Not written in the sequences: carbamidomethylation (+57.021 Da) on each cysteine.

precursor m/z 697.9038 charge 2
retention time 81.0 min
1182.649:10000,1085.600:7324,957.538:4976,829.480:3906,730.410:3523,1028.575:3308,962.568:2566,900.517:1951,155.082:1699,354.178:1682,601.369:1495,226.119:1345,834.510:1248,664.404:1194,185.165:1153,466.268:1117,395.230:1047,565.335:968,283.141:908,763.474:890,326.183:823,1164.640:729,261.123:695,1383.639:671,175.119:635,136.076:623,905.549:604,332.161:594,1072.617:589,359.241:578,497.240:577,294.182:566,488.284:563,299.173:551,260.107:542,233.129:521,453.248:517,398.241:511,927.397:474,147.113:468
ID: LVPGAGAVEIELAR [firm, 99%]
Molecular formula: C62H107N17O19
Calculated mass: 1393.7929 Da
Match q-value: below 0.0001
Protein match: T-complex protein 1 subunit theta (g.20739, A0A1B6H3H4)
Residues: 44-57
What each peak is:
1182.649:10000 = y12,1085.600:7324 = y11,957.538:4976 = y9,829.480:3906 = y7,730.410:3523 = y6,1028.575:3308 = y10,962.568:2566 = none,900.517:1951 = y8,155.082:1699 = int. PG,354.178:1682 = int. PGAGA,601.369:1495 = y5,226.119:1345 = int. PGA,834.510:1248 = none,664.404:1194 = none,185.165:1153 = a2,466.268:1117 = none,395.230:1047 = none,565.335:968 = none,283.141:908 = int. PGAG,763.474:890 = none,326.183:823 = none,1164.640:729 = y12-H2O,261.123:695 = none,1383.639:671 = none,175.119:635 = y1,136.076:623 = none,905.549:604 = none,332.161:594 = none,1072.617:589 = none,359.241:578 = y3,497.240:577 = none,294.182:566 = none,488.284:563 = y4,299.173:551 = int. AGAV,260.107:542 = none,233.129:521 = none,453.248:517 = int. PGAGAV,398.241:511 = none,927.397:474 = none,147.113:468 = none
Likely interfering peptide: GDMQGAAVVVATFK (2+), giving y1 147.113, y2 294.182, y3 395.230, y4 466.268, y5 565.335, y6 664.404, y7 763.474, y8 834.510, y9 905.549, y10 962.568

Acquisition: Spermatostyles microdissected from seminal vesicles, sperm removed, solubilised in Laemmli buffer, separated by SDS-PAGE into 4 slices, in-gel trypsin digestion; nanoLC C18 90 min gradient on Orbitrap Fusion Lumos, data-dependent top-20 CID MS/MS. Conditions of this sample: organism: Cuerna striata; material: spermatostyles (pooled from several males); extract: SDS-PAGE gel slice, in-gel tryptic digest; fraction: gel slice 2. The proteins underwent trypsin digestion. Mass spectrometer: Orbitrap Fusion Lumos.